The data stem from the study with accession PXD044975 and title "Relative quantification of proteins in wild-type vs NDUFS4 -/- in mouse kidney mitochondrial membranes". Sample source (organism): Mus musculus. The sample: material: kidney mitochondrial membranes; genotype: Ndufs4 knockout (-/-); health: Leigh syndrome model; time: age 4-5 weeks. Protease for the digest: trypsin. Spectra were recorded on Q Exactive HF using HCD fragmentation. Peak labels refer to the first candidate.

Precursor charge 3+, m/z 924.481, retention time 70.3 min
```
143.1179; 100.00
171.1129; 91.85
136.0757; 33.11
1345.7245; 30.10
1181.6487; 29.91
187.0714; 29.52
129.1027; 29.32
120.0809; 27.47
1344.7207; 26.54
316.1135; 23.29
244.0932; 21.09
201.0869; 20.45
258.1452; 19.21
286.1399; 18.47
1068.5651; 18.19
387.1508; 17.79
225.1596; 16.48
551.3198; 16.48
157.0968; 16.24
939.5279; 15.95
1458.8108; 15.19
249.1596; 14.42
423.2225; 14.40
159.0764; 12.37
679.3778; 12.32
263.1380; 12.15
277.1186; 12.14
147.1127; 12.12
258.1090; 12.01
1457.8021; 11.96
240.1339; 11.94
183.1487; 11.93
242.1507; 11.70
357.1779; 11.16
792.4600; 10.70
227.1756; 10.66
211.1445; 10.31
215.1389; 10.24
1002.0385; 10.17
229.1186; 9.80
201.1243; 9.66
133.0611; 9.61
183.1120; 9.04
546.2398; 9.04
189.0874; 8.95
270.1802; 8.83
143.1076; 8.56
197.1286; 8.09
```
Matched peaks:
147.1127: y1
423.2225: y3
551.3198: y4
679.3778: y5
792.4600: y6
939.5279: y7
1068.5651: y8
1181.6487: y9
1344.7207: y10
1457.8021: y11
171.1129: b2
270.1802: b3
129.1027: y1-H2O
258.1452: y2-H2O
143.1179: a2
157.0968: internal VG
159.0764: internal GE-CO
187.0714: internal GE
189.0874: internal TS
197.1286: internal LT-H2O
201.0869: internal EA
201.1243: internal DL-CO
215.1389: internal LT
227.1756: internal LL
229.1186: internal DL
242.1507: internal LQ
277.1186: internal EF
286.1399: internal VGE
316.1135: internal GEE
387.1508: internal GEEA
120.0809: imm F
136.0757: imm Y
1345.7245: y10 iso1
1458.8108: y11 iso1
Top candidate: AVVGEEALTSEDLLYLEFLQKFEK 99%
Calculated monoisotopic mass: 2770.4317 Da
Cleavages seen: 12 of 23
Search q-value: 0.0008
Protein's organism: Mus musculus
Precursor neutral mass: 2770.421 Da
Stretches of unproven order: A1-V2, G4-L13, F22-E23